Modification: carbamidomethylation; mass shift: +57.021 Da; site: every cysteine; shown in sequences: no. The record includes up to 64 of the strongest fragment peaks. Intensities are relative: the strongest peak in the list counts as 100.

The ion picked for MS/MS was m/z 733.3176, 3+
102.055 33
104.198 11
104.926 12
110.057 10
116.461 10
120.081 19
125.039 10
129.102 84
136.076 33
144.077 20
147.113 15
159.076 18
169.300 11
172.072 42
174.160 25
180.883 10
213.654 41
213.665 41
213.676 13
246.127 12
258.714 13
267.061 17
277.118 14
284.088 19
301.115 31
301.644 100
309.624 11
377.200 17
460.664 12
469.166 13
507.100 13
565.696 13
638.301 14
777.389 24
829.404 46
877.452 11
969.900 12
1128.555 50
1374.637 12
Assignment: NGEADCLYM[Oxidation]GEISDHLTEK
Match confidence: 90%
Mods: oxidation on M9
Monoisotopic mass: 2196.9303 Da
Precursor mass error: +0.3 ppm
Share of listed intensity explained: 46%
Bonds covered: 7 of 18
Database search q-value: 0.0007
Neutral mass: 2196.931 Da
Stretches of unproven order: N1-G2, A4-Y8, G10-I12, S13-L16, T17-E18
Peak labels:
imm E 102.055
y1-H2O+ 129.102
imm Y 136.076
a2+ 144.077
y1+ 147.113
b2+ 172.072
b3-NH3+ 284.088
b3+ 301.115
y3+ 377.200
b5-H2O+ 469.166
y11++ 638.301
y7+ 829.404
y10+ 1128.555

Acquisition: Protein cleavage by trypsin. The instrument in this experiment was Q Exactive HF-X. Charge deconvolution was applied to those fragments whose charge was readable.